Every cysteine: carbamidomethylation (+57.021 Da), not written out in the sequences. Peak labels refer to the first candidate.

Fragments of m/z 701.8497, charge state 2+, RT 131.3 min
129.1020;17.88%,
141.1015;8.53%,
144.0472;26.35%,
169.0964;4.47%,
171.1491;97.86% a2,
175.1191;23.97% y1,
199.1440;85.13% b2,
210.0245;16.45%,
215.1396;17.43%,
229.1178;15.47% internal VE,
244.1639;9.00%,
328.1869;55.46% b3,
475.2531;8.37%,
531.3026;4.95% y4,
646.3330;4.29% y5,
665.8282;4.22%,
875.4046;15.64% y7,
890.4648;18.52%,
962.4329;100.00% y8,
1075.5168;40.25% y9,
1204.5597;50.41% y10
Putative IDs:
1. VVEISNDDAWVR, probability 95%
Molecular formula: C61H95N17O21
Calculated mass: 1401.6888 Da
Error: -2.8 ppm
Share of listed intensity explained: 79%
Backbone bonds with an ion: 7 of 11
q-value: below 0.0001
Source protein: Agmatine deiminase (aguA, Q88R68)
Protein positions: 83-94
Taxon: Pseudomonas putida
Neutral mass: 1401.685 Da
Order taken from the database: N6-D7, A9-V11

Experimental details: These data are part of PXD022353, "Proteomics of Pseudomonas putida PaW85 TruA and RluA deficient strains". Sampled organism(s): Pseudomonas putida KT2440. Proteins were cut into peptides with trypsin. Acquired on LTQ Orbitrap XL.